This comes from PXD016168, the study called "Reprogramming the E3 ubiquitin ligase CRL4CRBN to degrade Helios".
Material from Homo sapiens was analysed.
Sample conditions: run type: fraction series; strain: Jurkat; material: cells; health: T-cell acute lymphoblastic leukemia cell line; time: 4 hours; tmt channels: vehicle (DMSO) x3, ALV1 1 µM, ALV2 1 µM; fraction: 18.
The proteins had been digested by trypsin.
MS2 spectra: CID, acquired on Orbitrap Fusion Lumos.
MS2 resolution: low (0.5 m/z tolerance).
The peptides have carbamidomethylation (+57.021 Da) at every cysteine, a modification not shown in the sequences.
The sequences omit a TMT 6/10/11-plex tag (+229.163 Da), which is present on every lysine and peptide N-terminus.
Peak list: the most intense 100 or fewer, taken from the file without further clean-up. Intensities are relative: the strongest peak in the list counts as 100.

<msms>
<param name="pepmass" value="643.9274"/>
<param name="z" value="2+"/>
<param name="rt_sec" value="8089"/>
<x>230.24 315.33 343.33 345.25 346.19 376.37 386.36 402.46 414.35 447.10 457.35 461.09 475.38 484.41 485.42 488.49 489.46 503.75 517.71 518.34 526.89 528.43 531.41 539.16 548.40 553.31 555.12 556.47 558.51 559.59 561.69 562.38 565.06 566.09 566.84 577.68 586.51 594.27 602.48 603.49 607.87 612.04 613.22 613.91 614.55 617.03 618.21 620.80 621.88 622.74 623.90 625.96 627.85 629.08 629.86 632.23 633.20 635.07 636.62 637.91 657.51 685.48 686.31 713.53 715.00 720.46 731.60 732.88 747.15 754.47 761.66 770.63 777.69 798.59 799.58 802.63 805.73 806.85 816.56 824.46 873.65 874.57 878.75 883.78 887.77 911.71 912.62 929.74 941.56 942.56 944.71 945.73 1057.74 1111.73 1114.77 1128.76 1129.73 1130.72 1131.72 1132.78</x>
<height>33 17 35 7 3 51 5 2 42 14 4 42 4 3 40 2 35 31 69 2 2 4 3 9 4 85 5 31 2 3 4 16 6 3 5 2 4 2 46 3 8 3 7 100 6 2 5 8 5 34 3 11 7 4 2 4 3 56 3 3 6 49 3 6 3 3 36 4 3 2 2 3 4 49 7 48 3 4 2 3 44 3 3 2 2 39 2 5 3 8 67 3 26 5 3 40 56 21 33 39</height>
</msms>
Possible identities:
1) LAAAELLK | 0.99
Mods: only the fixed ones
Backbone bonds with an ion: 7 of 7
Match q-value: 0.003
Source protein: Transketolase (TKT, P29401)
Stretches of unproven order: none
Matched peaks: {"315.33": "a1", "343.33": "b1", "376.37": "y1", "386.36": "a2", "414.35": "b2", "457.35": "a3", "485.42": "b3", "489.46": "y2", "528.43": "a4", "556.47": "b4", "602.48": "y3", "603.49": "y3 iso1", "635.07": "prec-H2O++", "657.51": "a5", "685.48": "b5", "686.31": "b5 iso1", "713.53": "y4-H2O", "731.60": "y4", "770.63": "a6", "798.59": "b6", "799.58": "b6 iso1", "802.63": "y5", "873.65": "y6", "874.57": "y6 iso1", "911.71": "b7", "912.62": "b7 iso1", "944.71": "y7", "945.73": "y7 iso1"}